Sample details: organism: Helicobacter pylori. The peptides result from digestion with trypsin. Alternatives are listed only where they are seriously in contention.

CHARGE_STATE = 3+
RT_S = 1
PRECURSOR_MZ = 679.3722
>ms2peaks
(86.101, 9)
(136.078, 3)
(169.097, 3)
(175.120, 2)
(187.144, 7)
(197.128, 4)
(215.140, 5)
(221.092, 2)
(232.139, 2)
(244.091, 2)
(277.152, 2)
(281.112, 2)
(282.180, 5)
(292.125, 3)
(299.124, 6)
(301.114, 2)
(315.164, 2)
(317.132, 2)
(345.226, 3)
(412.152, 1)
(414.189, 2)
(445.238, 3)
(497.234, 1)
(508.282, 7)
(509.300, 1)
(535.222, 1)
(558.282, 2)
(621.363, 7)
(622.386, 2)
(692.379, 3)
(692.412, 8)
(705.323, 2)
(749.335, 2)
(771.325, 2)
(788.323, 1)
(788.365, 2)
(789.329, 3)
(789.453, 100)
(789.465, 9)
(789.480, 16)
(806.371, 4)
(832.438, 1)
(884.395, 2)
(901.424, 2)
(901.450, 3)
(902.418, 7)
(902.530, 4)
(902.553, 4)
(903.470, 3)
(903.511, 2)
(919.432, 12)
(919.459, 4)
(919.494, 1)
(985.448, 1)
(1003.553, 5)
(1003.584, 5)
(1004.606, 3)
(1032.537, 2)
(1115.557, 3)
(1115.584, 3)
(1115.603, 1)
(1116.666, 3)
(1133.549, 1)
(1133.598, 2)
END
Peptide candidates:
  TLYQNEGIITLPALYLGR via the M+1 peak (90%)
Mods: none | Molecular formula: C94H151N23O27 | Theoretical neutral mass: 2034.1150 Da | Share of listed intensity explained: 33% | Precursor neutral mass: 2035.095 Da (M+1 peak) | Residues the ladder does not order: T1-L2, Y3-E6
Fragment ions: Imm-Y (136.078), y(1) (175.120), a(2) (187.144), b(2)-H2O (197.128), b(2) (215.140), y(2) (232.139), internal LPA (282.180), internal NEG (301.114), y(3) (345.226), y(4) (508.282), y(5) (621.363), y(6) (692.412), b(6) (749.335), b(7)-H2O (788.365), b(7)-NH3 (789.329), y(7) (789.465), b(7) (806.371), b(8)-H2O (901.450), b(8)-NH3 (902.418), y(8) (902.553), b(8) (919.459), y(9) (1003.584), b(9) (1032.537), b(10)-H2O (1115.584), y(10) (1116.666), b(10) (1133.598)